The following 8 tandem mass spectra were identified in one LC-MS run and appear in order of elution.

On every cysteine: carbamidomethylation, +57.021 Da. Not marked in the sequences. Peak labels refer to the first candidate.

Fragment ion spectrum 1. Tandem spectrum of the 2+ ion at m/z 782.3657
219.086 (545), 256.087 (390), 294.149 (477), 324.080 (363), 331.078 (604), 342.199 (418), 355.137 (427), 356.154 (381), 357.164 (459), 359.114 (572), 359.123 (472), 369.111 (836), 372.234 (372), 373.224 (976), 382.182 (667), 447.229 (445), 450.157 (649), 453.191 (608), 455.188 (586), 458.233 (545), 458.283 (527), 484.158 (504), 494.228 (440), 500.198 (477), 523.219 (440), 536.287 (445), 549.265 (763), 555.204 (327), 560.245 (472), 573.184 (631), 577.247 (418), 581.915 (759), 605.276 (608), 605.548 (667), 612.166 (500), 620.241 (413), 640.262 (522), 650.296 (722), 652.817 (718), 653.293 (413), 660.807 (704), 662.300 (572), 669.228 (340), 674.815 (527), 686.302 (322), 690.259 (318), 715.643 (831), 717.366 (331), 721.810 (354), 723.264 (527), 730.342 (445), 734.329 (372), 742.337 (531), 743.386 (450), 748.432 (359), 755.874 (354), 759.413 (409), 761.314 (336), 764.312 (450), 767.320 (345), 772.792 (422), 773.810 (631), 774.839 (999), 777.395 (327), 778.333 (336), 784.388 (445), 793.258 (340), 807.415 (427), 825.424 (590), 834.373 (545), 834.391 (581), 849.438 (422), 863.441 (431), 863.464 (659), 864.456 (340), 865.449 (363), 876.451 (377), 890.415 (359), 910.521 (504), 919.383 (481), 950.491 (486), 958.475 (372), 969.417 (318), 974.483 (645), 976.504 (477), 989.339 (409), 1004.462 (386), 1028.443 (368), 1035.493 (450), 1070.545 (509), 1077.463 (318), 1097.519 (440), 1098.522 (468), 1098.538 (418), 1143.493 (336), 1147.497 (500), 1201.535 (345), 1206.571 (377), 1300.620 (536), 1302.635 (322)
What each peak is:
m/z 373.22: y3
m/z 863.46: y7
m/z 974.48: y8-H2O
m/z 536.29: y4
m/z 1028.44: b10
m/z 748.43: y6
m/z 555.20: b6-NH3
m/z 1302.64: y12-H2O
ID: NEGGDVEDVIYPTR [probable]
Mods: none
Elemental formula: C66H102N18O26
From protein: RNA-binding protein 43 (RBM43, Q6ZSC3)
Neutral mass: 1562.717 Da

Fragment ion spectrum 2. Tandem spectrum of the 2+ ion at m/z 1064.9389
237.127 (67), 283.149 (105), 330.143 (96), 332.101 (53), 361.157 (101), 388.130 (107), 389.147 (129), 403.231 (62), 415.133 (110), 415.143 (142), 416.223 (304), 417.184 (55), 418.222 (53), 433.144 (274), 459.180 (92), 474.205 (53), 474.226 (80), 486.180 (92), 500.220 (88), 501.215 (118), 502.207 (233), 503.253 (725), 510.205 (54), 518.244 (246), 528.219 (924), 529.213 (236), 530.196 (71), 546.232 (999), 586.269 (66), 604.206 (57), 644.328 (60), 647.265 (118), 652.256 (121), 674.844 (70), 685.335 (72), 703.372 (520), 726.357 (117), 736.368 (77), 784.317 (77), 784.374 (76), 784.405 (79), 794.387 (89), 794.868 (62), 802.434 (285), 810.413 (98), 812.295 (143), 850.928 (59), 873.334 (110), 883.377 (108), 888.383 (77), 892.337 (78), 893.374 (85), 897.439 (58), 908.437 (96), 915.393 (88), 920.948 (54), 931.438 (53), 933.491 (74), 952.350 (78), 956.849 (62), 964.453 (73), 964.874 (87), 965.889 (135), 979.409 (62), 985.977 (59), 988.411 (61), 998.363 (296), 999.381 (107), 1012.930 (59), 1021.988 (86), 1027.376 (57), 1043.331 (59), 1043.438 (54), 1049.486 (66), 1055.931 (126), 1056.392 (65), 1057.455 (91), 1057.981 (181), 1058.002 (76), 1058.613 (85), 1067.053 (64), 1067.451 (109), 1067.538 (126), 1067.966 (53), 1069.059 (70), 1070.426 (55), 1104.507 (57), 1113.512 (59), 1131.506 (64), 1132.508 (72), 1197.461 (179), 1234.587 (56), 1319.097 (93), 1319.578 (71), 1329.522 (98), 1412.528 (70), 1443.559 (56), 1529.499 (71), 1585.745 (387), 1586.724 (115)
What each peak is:
m/z 998.36: y7
m/z 1197.46: y9
m/z 812.30: y6
m/z 1055.93: parent-H2O++
m/z 652.26: y5
m/z 361.16: b3
m/z 915.39: b8-NH3
m/z 964.87: y15++
m/z 1132.51: b10 M+1
m/z 1131.51: b10
m/z 1113.51: b10-H2O
m/z 1043.44: b9-NH3
ID: SICLDQNTQAWCDTCEK [probable]
Mods: only the fixed ones
Elemental formula: C85H133N25O33S3
From protein: PAN2-PAN3 deadenylation complex catalytic subunit PAN2 (PAN2, Q504Q3)
Neutral mass: 2127.863 Da

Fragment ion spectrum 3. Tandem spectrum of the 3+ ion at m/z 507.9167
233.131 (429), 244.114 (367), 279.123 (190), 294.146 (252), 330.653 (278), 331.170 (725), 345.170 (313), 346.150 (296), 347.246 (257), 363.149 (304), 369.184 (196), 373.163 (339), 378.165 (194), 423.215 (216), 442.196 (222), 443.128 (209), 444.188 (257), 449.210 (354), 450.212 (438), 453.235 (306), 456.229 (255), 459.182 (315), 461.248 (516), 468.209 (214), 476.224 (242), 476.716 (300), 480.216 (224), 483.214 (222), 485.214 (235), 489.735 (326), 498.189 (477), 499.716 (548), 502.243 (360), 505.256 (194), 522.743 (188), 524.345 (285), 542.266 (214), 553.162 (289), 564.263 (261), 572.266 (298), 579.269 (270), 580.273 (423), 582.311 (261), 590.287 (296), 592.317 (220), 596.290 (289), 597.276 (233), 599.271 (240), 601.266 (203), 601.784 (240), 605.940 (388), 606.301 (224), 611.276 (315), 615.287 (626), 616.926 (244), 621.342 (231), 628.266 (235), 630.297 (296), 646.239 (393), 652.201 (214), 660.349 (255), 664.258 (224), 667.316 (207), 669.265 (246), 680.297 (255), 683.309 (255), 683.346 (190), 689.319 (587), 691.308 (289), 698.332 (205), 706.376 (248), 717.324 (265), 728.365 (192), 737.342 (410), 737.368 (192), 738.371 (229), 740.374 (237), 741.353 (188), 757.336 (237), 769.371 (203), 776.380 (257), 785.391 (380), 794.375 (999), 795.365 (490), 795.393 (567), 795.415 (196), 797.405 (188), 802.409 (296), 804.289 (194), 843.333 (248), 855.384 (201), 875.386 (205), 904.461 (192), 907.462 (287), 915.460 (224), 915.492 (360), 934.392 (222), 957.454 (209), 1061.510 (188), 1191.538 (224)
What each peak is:
m/z 794.38: y6
m/z 615.29: b5
m/z 461.25: y3
m/z 450.21: b4-H2O
m/z 785.39: b7
m/z 502.24: parent-NH3+++
m/z 590.29: y4
m/z 907.46: y7
m/z 776.38: y6-H2O
m/z 597.28: b5-H2O
m/z 369.18: y5++
m/z 728.37: b6
m/z 737.37: y5
m/z 522.74: b9-NH3++
m/z 1061.51: b9
ID: KDHSFLGFEWQK [probable]
Mods: none
Elemental formula: C72H100N18O19
From protein: Src kinase-associated phosphoprotein 2 (SKAP2, O75563)
Neutral mass: 1520.728 Da

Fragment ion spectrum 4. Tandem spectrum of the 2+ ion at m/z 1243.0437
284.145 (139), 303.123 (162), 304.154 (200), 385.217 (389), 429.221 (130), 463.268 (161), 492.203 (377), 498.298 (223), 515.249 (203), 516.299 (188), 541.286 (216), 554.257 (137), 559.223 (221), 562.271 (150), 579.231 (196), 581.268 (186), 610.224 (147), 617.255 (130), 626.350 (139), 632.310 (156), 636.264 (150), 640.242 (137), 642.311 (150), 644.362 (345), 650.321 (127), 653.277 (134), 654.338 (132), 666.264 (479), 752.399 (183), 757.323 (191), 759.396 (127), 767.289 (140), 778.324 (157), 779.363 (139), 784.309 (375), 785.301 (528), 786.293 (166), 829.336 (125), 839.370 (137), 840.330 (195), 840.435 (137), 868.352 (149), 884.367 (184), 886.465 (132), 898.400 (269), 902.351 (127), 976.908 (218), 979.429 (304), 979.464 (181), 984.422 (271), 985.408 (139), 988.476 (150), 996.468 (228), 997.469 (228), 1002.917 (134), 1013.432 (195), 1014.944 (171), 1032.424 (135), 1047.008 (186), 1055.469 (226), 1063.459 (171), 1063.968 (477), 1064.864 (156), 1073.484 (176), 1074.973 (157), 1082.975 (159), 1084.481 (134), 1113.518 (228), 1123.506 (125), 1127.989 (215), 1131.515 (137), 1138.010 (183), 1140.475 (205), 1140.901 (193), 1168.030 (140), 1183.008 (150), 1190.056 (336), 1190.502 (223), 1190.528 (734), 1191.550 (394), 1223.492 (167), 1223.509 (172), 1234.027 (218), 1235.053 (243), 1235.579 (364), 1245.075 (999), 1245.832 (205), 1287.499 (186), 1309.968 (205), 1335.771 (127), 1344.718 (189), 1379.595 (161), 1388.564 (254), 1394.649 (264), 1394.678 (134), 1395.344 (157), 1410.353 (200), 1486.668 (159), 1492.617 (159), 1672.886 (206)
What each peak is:
m/z 666.26: y6
m/z 492.20: y4
m/z 784.31: b6
m/z 979.43: b8-NH3
m/z 1388.56: y12
m/z 996.47: b8
m/z 997.47: b8 M+1
m/z 1234.03: parent-H2O++
m/z 579.23: y5
m/z 1287.50: y11
m/z 767.29: b6-NH3
ID: YEDYNVIVTTYNCAISSSDDR [probable]
Mods: only the fixed ones
Elemental formula: C105H157N27O41S
From protein: SWI/SNF-related matrix-associated actin-dependent regulator of chromatin subfamily A containing DEAD/H box 1 (SMARCAD1, Q9H4L7)
Neutral mass: 2484.073 Da

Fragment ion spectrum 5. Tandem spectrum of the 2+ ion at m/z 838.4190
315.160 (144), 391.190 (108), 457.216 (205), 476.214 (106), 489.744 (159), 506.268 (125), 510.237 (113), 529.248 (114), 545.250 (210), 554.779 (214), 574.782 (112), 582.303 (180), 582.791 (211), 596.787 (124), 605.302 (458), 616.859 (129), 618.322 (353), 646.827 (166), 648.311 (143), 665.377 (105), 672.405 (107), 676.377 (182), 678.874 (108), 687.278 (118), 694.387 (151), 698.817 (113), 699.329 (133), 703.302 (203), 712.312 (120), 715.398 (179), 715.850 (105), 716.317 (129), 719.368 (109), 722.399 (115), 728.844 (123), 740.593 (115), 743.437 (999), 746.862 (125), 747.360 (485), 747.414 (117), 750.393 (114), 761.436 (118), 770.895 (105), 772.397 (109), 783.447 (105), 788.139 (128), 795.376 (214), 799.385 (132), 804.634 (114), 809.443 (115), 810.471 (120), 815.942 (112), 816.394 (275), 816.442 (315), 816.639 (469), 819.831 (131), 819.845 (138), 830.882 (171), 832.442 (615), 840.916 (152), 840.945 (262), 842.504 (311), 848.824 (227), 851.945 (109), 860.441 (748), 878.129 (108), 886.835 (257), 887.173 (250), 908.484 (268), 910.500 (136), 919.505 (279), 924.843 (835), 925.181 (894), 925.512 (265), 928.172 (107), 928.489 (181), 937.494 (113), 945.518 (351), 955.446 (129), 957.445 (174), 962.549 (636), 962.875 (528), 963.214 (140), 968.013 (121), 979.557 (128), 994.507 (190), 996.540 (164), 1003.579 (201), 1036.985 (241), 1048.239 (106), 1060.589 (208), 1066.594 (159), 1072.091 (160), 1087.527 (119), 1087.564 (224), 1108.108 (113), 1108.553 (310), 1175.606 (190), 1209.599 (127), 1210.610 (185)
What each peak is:
m/z 860.44: y7
m/z 747.36: y6
m/z 618.32: y5
m/z 816.39: b8
m/z 1087.56: y9
m/z 703.30: b7
m/z 391.19: y3
ID: IAADMSNIIENLDTR [probable]
Mods: none
Elemental formula: C69H118N20O26S
From protein: Phospholipase D1 (PLD1, Q13393)
Neutral mass: 1674.823 Da

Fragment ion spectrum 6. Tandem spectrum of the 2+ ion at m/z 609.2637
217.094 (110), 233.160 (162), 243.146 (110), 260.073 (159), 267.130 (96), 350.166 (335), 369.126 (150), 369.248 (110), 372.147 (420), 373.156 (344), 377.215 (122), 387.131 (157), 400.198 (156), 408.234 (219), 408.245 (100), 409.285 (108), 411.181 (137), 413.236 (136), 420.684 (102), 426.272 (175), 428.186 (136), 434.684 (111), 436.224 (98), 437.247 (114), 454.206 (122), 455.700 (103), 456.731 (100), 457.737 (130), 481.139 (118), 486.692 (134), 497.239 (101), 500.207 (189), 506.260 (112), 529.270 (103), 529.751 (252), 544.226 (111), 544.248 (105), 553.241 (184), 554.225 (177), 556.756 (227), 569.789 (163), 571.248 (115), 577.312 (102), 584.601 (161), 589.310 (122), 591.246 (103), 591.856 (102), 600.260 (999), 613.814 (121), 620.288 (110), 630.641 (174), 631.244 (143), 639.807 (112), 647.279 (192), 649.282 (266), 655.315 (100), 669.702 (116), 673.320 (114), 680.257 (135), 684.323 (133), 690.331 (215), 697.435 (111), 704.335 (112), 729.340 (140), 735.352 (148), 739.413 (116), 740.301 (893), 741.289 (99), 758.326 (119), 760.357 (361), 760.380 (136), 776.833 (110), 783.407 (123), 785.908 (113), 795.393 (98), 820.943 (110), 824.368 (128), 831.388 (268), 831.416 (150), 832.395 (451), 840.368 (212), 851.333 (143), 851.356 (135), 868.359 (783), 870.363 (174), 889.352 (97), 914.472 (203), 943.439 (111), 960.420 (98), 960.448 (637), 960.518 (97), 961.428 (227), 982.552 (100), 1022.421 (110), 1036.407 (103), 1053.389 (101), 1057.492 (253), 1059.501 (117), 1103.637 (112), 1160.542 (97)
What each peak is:
m/z 600.26: parent-H2O++
m/z 760.36: y7
m/z 831.39: y8
m/z 387.13: b3
m/z 369.13: b3-H2O
m/z 673.32: y6
m/z 655.32: y6-H2O
ID: ECPASGQSEPR [probable]
Mods: only the fixed ones
Elemental formula: C47H76N16O20S
From protein: Trimethylguanosine synthase (TGS1, Q96RS0)
Neutral mass: 1216.513 Da

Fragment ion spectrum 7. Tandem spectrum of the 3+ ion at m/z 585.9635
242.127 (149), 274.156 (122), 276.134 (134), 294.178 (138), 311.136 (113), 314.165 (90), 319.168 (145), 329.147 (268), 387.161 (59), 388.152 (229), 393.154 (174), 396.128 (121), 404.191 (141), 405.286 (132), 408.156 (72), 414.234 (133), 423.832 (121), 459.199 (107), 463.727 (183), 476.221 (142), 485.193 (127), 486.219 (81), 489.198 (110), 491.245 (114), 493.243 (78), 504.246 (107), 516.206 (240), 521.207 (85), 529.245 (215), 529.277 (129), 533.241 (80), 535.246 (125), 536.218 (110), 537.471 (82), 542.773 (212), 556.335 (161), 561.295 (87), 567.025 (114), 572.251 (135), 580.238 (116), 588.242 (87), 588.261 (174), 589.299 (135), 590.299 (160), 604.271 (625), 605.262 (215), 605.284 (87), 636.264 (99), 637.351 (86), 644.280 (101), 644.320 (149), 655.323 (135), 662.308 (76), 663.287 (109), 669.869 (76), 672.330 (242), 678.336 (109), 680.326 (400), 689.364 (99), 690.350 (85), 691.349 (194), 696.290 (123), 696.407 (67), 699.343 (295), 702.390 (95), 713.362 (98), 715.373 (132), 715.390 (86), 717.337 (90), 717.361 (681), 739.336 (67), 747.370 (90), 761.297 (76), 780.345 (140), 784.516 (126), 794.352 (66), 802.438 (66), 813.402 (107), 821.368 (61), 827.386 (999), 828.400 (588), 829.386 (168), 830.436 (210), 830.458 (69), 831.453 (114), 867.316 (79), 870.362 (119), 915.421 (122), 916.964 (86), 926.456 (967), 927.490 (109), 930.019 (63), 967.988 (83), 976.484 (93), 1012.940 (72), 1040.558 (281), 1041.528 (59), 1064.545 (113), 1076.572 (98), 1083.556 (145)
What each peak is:
m/z 827.39: y6
m/z 926.46: y7
m/z 717.36: b6
m/z 604.27: b5
m/z 680.33: y5
m/z 699.34: b6-H2O
m/z 329.15: int(QEA)
m/z 516.21: b4-NH3
m/z 830.44: b7
m/z 463.73: y7++
m/z 404.19: b3
m/z 294.18: y2
m/z 276.13: b2
m/z 535.25: y4-NH3
m/z 311.14: int(QEA-H2O)
m/z 663.29: y5-NH3
m/z 504.25: int(VFQE)
m/z 813.40: b7-NH3
m/z 1076.57: b9
m/z 533.24: b4
m/z 662.31: y5-H2O
m/z 802.44: a7
m/z 387.16: b3-NH3
ID: QFQEAIIVFQEEFK [secure]
Mods: none
Elemental formula: C83H122N18O24
From protein: Tetraspanin-8 (TSPAN8, P19075)
Neutral mass: 1754.869 Da

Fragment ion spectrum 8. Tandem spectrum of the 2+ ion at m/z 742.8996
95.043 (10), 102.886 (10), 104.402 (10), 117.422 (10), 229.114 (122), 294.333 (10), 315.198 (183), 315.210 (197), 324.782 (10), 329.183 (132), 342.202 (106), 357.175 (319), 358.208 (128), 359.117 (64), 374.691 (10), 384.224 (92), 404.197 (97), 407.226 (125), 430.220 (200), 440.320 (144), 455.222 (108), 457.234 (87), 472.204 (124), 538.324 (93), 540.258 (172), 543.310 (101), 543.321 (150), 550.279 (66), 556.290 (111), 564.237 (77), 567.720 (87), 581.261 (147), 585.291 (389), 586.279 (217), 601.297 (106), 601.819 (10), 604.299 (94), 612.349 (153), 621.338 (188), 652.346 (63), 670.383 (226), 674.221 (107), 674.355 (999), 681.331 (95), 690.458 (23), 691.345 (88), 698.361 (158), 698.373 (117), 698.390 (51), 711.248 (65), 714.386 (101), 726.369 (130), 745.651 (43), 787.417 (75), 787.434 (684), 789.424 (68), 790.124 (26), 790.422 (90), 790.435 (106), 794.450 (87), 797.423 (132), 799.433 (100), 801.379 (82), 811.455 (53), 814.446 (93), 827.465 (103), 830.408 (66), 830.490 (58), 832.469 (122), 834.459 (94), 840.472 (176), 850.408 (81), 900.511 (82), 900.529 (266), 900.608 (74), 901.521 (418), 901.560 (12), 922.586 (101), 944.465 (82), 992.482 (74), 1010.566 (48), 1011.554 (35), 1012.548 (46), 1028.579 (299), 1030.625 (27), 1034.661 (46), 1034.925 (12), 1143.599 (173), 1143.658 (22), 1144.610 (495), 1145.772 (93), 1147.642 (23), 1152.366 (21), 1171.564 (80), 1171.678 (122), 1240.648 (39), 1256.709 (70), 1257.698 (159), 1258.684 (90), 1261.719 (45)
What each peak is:
m/z 674.36: y6
m/z 787.43: y7
m/z 585.29: b5
m/z 357.18: int(LDQ)
m/z 1028.58: y9
m/z 900.53: y8
m/z 315.20: y3
m/z 1143.60: y10
m/z 229.11: b2
m/z 698.37: b6
m/z 342.20: b3
m/z 543.31: y5
m/z 457.23: b4
m/z 1256.71: y11
m/z 811.46: b7
m/z 1010.57: y9-H2O
m/z 1011.55: y9-NH3
ID: DLLDQILMLDPAK [secure]
Mods: none
Elemental formula: C66H113N15O21S
From protein: Serine/threonine-protein kinase PRP4 homolog (PRP4K, Q13523)
Neutral mass: 1483.785 Da

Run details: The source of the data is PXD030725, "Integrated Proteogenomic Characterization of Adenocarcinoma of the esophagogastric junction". Organism(s): Homo sapiens. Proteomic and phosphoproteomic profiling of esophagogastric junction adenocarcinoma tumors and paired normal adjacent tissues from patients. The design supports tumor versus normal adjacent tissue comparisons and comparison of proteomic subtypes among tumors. Experimental condition: material: esophagogastric junction tissue. The digestion used trypsin. Acquisition was done on autoflex.